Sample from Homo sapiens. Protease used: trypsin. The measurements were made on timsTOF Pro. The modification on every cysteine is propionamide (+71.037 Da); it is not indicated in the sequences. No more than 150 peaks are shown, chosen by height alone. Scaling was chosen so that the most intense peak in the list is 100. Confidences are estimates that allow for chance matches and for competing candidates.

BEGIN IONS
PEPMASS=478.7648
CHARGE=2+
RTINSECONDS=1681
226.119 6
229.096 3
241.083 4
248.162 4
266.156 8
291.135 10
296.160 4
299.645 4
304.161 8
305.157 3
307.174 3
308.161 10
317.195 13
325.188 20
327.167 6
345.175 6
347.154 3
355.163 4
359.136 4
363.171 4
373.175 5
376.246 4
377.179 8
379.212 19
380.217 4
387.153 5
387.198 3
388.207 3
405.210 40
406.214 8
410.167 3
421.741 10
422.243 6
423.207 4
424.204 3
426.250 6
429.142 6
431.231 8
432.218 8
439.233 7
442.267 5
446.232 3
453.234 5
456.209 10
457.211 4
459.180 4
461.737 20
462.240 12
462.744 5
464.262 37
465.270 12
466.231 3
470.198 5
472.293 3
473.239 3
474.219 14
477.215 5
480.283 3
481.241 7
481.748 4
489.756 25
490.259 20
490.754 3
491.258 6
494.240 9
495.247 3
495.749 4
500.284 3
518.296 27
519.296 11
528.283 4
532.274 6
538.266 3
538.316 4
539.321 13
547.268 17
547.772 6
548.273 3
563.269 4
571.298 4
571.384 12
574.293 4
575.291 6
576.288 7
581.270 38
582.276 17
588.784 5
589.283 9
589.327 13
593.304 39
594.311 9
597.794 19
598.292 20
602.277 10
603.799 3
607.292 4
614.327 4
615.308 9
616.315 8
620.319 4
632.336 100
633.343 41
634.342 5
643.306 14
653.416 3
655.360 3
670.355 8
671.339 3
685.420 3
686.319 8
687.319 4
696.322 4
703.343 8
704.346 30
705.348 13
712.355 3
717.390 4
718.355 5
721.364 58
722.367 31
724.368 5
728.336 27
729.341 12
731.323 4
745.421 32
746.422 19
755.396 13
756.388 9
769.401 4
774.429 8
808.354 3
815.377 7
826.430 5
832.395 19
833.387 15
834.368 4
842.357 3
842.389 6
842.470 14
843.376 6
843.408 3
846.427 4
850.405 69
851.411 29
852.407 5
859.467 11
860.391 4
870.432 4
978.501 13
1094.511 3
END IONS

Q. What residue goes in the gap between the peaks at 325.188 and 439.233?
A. The spacing of 114.045 matches asparagine (N), whose residue mass is 114.043.

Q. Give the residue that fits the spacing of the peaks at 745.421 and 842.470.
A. The distance between the peaks is 97.049, which fits the residue mass of proline (P), 97.053.

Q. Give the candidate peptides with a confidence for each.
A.
1) NPINLTER | confident, 99%

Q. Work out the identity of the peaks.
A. y2 = 304.161, b3-H2O = 307.174, b3-NH3 = 308.161, b3 = 325.188, y3-H2O = 387.198, y3 = 405.210, y3 isotope = 406.214, y7++ = 421.741, y7++ isotope = 422.243, b4 = 439.233, internal-INLT = 442.267, y4-H2O = 500.284, y4 = 518.296, y4 isotope = 519.296, internal-PINLT = 539.321, y5-H2O = 614.327, y5-NH3 = 615.308, y5 = 632.336, y5 isotope = 633.343, y5 2nd isotope = 634.342, y6 = 745.421, y6 isotope = 746.422, y7 = 842.470